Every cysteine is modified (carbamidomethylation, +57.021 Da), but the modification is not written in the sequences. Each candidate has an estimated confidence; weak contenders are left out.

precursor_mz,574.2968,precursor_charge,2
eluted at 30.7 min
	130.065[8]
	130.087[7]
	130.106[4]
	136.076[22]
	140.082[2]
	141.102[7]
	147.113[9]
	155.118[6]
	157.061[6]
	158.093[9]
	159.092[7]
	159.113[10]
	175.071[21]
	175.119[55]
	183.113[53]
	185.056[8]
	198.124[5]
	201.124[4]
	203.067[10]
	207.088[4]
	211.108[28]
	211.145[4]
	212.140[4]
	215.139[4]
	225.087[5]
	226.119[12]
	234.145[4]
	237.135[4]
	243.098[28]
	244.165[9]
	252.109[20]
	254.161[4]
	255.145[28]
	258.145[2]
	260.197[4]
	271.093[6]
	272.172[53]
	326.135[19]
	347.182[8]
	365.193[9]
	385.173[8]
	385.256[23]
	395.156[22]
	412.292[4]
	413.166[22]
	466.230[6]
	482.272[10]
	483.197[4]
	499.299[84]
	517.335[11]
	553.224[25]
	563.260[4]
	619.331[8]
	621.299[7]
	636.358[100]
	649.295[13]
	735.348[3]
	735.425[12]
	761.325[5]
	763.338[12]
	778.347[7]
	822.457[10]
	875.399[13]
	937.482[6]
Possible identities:
1) (pyro)-QVDSVHNLPR: very strong, 99%
PTMs: cyclisation to pyroglutamate on the N-terminus | Error: +0.8 ppm | Explained intensity: 71% | Backbone bonds with an ion: 8 of 9 | Protein match: Thrombospondin-4 (THBS4, F7E0P3) | Protein positions: 149-158 | Organism: Equus caballus | Order not shown by the fragments: Q1-V2
Peak annotations: y1 (175.119) | y2 (272.172) | y3 (385.256) | y4 (499.299) | y5 (636.358) | y6 (735.425) | y7 (822.457) | y8 (937.482) | b2 (211.108) | b3 (326.135) | b4 (413.166) | b6 (649.295) | b7 (763.338) | y1-NH3 (158.093) | y2-H2O (254.161) | y2-NH3 (255.145) | y4-NH3 (482.272) | y5-NH3 (619.331) | b4-H2O (395.156) | a2 (183.113) | a4 (385.173) | a6 (621.299) | internal-DS-CO (175.071) | internal-DS-H2O (185.056) | internal-DS (203.067) | internal-LP (211.145) | internal-VH (237.135) | internal-HN (252.109) | internal-HNL (365.193)

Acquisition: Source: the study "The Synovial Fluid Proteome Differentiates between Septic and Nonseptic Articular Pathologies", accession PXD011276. In terms of species, the sample is from Equus caballus. Proteolytic enzyme: trypsin. Acquisition was done on Q Exactive.